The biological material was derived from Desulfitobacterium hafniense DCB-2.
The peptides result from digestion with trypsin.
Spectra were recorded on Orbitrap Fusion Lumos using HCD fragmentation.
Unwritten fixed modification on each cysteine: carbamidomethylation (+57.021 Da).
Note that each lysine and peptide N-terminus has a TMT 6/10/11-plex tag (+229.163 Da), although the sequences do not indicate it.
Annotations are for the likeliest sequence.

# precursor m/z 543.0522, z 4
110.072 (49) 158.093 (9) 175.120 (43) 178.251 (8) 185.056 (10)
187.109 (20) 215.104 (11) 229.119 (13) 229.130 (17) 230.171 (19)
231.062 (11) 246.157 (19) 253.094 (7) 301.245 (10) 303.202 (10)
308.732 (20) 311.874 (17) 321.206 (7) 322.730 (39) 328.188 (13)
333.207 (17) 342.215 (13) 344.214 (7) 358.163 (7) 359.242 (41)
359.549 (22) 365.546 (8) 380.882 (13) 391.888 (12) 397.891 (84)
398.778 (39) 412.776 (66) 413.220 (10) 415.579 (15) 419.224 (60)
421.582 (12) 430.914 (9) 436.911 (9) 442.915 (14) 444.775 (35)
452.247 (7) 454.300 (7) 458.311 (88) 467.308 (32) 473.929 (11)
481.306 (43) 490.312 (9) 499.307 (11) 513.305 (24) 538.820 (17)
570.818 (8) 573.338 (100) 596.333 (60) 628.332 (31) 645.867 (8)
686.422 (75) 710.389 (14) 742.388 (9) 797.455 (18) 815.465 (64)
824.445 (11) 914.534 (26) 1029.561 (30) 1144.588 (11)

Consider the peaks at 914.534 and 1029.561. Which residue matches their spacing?
A residue mass of 115.027, that of aspartate (D), matches the observed gap of 115.027.

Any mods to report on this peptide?
Yes, namely oxidation on M4 and deamidation on N6.

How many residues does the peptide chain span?
15 amino acid residues.

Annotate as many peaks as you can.
573.338,y5
458.311,y4
686.422,y6
815.465,y7
419.224,b7^3+
110.072,imm(H)
175.120,y1
359.242,y3
322.730,b2^2+
444.775,b4^2+
628.332,b7^2+
1029.561,y9
914.534,y8
513.305,b5^2+
187.109,DV-CO internal
230.171,tag ion
246.157,y2
797.455,y7-H2O
229.130,y2-NH3
342.215,y3-NH3
380.882,b6^3+
328.188,LDV internal
229.119,VE internal
215.104,DV internal
1144.588,y10
231.062,N(+0.98)D internal
158.093,y1-NH3
742.388,b9^2+
570.818,b6^2+
253.094,HN(+0.98) internal
358.163,ELD internal
452.247,b8^3+

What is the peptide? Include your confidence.
GKPM(+15.99)HN(+0.98)DVELDVLAR
Est. probability: 0.85
Alternative assignments: GKP(+15.99)MHN(+0.98)DVELDVLAR (prob. 0.15)
Positional isomers that this scan does not fully resolve.

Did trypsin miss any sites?
None were missed.

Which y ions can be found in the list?
y1, y2, y3, y4, y5, y6, y7, y8, y9 and y10.